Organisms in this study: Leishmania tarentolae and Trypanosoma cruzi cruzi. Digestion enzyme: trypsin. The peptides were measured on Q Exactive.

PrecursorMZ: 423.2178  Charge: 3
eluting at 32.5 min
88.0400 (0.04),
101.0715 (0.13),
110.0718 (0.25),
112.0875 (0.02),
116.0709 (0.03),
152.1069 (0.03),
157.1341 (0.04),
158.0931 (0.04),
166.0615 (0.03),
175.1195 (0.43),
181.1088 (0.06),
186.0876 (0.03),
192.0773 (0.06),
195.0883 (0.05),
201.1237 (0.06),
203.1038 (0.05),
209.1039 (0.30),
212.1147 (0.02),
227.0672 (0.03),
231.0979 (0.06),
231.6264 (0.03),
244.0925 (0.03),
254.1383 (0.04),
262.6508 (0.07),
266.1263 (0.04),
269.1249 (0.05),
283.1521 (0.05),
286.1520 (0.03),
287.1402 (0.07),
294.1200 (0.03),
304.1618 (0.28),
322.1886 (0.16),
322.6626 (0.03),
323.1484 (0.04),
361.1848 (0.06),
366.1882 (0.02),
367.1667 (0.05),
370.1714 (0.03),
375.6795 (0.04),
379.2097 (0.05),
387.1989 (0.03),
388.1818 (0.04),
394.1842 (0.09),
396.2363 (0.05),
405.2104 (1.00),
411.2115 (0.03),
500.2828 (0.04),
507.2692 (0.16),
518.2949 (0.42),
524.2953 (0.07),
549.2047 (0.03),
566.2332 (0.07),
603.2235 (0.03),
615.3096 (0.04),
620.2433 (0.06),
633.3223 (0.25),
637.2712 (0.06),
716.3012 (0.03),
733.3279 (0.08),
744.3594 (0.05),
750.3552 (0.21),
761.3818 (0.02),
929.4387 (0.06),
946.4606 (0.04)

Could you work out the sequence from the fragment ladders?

Converting the precursor at m/z 423.2178 (3+) to neutral mass gives 1266.632 Da.

The y ions, taken from the C-terminus, build up from water plus a proton (19.018):
y1 175.1195: +156.1017 = R
y2 304.1618: +129.0423 = E
y3 405.2104: +101.0486 = T
y4 518.2949: +113.0845 = L/I
y5 633.3223: +115.0274 = D
y6 761.3818: +128.0595 = Q
y8 946.4606: +185.0788 = possibly A + N, or G + Q
Taking the last y ion from MH+ leaves 321.18 = residues left unassigned

b series from the N-terminal end, starting value H+ (1.007):
b ion 322.1886: +321.1813 = residues left unassigned
b ion 379.2097: +57.0211 = G
b ion 507.2692: +128.0595 = Q
b ion 750.3552: +243.0860 = possibly D + Q, or E + N, or G + W

These steps get as far as [321.1813]GQQDLTER, leaving the gaps open. L is written for L/I.

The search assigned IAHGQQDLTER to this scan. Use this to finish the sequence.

321.1813: IAH, 321.180 by calculation
Calculated mass 1266.632 Da; observed 1266.632 Da.

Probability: 99%
Fragment assignments:
175.1195 y1+
304.1618 y2+
405.2104 y3+
518.2949 y4+
633.3223 y5+
761.3818 y6+
946.4606 y8+
322.1886 b3+
379.2097 b4+
507.2692 b5+
254.1383 b5++
750.3552 b7+
375.6795 b7++
158.0931 y1-NH3+
286.1520 y2-H2O+
387.1989 y3-H2O+
388.1818 y3-NH3+
500.2828 y4-H2O+
615.3096 y5-H2O+
744.3594 y6-NH3+
929.4387 y8-NH3+
733.3279 b7-NH3+
367.1667 b7-NH3++
157.1341 a2+
181.1088 int(AH-CO)
186.0876 int(GQ)
195.0883 int(HG)
203.1038 int(TE-CO)
209.1039 int(AH)
231.0979 int(TE)
244.0925 int(QD)
266.1263 int(AHG)
323.1484 int(HGQ)
394.1842 int(AHGQ)
88.0400 imm(D)
101.0715 imm(Q)
110.0718 imm(H)
112.0875 imm(R-NH3)